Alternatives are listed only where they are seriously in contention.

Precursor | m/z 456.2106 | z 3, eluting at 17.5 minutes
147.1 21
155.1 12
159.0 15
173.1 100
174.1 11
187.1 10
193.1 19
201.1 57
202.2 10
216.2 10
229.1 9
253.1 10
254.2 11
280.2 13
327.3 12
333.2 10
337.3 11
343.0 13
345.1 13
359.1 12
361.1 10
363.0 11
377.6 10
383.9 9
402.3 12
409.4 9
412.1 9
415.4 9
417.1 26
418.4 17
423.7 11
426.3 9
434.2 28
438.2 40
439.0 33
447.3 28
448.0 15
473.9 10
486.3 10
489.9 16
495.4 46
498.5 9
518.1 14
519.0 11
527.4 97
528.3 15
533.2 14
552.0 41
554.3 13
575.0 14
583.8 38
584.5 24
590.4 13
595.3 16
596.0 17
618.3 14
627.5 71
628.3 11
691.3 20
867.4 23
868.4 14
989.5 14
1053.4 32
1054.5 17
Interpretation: LSIGEGQQHHM(ox)GG (0.99)
Modifications: oxidation on M11; Theoretical neutral mass: 1365.6095 Da; Precursor error: +0.3 ppm; Matched intensity: 42%; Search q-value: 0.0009; Order taken from the database: G4-E5, G6-Q8, M11-G13
What each peak is: a2 (173.1); y10²⁺ (527.4); y12²⁺ (627.5); b2 (201.1); y11²⁺ (583.8); y10 (1053.4); y8²⁺ (434.2); y4 (417.1); y8 (867.4); y10 13C (1054.5); b11²⁺ or y12-H2O²⁺ (618.3); y8 13C (868.4); y5 (554.3); y3 (280.2)

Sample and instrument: Plasma-derived extracellular vesicles from P. vivax-infected liver-chimeric FRG huHep mice were profiled by proteomics. Mice were uninfected, infected by mosquito bite or intravenous sporozoites, and some were treated with MMV048, tafenoquine or DMSO to enrich latent hypnozoites. The aim is to find parasite proteins in EVs as hypnozoite biomarkers. Sample conditions: material: plasma extracellular vesicles. Proteolysis: trypsin. Instrument = Orbitrap Fusion Lumos; fragmentation = HCD. MS2 resolution: low (0.5 m/z tolerance).